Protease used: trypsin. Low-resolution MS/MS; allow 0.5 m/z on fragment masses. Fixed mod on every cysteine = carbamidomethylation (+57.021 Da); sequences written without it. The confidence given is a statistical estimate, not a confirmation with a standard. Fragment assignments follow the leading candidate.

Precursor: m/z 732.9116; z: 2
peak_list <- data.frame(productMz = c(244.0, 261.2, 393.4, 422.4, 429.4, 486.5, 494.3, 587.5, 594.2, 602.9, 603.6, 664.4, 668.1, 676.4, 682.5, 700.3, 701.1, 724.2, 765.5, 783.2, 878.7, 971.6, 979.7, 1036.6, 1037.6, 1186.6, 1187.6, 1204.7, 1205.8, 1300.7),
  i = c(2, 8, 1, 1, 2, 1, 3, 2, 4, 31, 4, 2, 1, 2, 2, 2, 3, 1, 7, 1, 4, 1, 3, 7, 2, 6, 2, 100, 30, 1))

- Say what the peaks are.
  393.4 y3 +FVK; 494.3 y4 +T; 664.4 y6 +GL; 765.5 y7 +T; 878.7 y8 +I; 979.7 y9 +T; 1036.6 y10 +G; 1204.7 y12 +PA; 602.9 y12++; 676.4 y13++ +M(+15.99); 261.2 b2 +IM(+15.99); 429.4 b4 +PA; 700.3 b7 +GTI; 971.6 b10 +TGL; 1186.6 y12-H2O; 682.5 b7-H2O; 1037.6 y10 isotope; 1187.6 y12-H2O isotope; 1205.8 y12 isotope

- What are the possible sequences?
  IM(+15.99)PAGTITGLTFVK [0.99]

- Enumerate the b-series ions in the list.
  b2, b4, b7 and b10.

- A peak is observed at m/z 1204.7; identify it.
  The ion y12 accounts for m/z 1204.7: the last 12 residues (PAGTITGLTFVK), charge 1+.

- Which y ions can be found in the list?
  y3, y4, y6, y7, y8, y9, y10, y12 and y13.

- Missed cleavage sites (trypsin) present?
  Missed cleavages: none.